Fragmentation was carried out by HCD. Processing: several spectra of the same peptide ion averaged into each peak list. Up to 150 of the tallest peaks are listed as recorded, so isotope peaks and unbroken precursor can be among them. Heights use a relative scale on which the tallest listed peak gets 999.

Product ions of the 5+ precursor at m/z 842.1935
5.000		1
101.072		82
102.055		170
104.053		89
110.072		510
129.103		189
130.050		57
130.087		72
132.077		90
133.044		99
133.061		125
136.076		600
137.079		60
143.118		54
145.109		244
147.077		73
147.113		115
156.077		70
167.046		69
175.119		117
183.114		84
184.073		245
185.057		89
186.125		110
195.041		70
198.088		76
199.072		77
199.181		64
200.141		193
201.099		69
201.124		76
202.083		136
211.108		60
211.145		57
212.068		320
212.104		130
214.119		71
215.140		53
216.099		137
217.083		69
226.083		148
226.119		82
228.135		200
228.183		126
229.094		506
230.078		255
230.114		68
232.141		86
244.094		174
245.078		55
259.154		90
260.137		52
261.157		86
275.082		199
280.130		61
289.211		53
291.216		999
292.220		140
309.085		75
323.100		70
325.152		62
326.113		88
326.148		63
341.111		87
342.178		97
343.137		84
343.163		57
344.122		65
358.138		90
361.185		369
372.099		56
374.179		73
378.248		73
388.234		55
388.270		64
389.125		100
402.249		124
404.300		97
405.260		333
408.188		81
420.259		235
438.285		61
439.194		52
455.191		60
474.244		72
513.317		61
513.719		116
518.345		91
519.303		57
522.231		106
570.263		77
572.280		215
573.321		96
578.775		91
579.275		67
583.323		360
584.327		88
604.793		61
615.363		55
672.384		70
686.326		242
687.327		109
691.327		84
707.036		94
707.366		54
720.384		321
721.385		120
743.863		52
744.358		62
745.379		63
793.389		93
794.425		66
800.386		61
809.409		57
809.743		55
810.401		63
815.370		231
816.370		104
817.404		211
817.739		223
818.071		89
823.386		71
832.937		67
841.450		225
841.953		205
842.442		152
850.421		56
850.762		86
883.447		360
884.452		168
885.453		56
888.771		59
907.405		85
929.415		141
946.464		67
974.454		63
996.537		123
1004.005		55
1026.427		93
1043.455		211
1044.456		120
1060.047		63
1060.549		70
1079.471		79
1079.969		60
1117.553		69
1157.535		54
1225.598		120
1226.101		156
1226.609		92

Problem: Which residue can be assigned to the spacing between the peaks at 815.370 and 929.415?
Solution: With a residue mass of 114.043, asparagine (N) matches the gap of 114.045.

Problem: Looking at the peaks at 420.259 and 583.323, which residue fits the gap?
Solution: Observed difference: 163.064. Matching residue: tyrosine (Y). Residue mass: 163.063.

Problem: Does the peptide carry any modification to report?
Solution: Yes; an iTRAQ 4-plex tag on the N-terminus, carbamidomethylation on C11, an iTRAQ 4-plex tag on K20 and an iTRAQ 4-plex tag on K31.

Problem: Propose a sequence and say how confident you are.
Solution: [iTRAQ4plex]-SEPNNENNLNC[Carbamidomethyl]NNVSEDLNK[iTRAQ4plex]DQENHLYHYEK[iTRAQ4plex]
Probability correct: 0.99
Could also be: none

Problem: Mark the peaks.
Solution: y1 (291.216), imm(Y) (136.076), imm(H) (110.072), internal NN (229.094), b2 (361.185), y3 (583.323), y5 (883.447), y4 (720.384), whole tag (145.109), b5 (686.326), y2 (420.259), b6 (815.370), y17^3 iso1 (817.739), b4 (572.280), b8 (1043.455), y17^3 (817.404), internal NL (228.135), internal NC[Carbamidomethyl] (275.082), internal NL-CO (200.141), internal NE (244.094), imm(E) (102.055), y5 iso1 (884.452), y17^2 iso1 (1226.101), internal NE-H2O (226.083), b7 (929.415), y1 iso1 (292.220), internal NE-CO (216.099), internal PN (212.104), y2-H2O (402.249), y6 (996.537), y17^2 (1225.598), b8 iso1 (1044.456), y4 iso1 (721.385), internal NV-CO (186.125), b5 iso1 (687.327), b6 iso1 (816.370), internal NC[Carbamidomethyl]N (389.125), imm(C(cam)) (133.044), internal NNL (342.178), y14^3 (707.036), b8-NH3 (1026.427), y17^2 iso2 (1226.609), internal NNE (358.138), y17^3 iso2 (818.071), y3 iso1 (584.327), b1 (232.141), y18^3 iso1 (850.762), imm(Q) (101.072), internal SE-H2O (199.072), internal NV (214.119), y14^2 iso1 (1060.549), y15^2 (1117.553), internal NN-CO (201.099), internal SE (217.083), internal PNN (326.148), y15^3 (745.379), y14^2 (1060.047), y10-NH3^2 (744.358), internal EPNN (455.191), imm(Y) iso1 (137.079), internal DLN (343.163), y5 iso2 (885.453), y18^3 (850.421), internal K[iTRAQ4plex]D (388.234), internal DLNK[iTRAQ4plex] (615.363), internal ED (245.078), y14^3 iso1 (707.366), y10-H2O^2 (743.863)